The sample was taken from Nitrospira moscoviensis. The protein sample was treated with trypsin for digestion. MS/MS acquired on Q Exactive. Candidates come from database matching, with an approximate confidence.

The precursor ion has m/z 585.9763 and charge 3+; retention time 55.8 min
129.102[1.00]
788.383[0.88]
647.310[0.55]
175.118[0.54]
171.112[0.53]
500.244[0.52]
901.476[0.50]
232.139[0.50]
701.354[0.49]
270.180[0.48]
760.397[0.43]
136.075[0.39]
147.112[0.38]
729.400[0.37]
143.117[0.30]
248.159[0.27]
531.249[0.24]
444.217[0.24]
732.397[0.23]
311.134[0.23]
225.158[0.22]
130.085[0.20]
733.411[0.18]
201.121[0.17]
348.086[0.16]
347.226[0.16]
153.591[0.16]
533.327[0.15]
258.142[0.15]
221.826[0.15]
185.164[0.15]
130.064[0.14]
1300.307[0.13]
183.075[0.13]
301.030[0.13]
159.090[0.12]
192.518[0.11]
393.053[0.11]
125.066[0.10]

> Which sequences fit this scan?
LRDDFIKDGYSVVTK
Probability: 0.99

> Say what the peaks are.
- y1, 147.112
- y2, 248.159
- y3, 347.226
- y5, 533.327
- b4, 500.244
- b5, 647.310
- b6, 760.397
- y1-H2O, 129.102
- y1-NH3, 130.085
- a6, 732.397
- Imm-Y, 136.075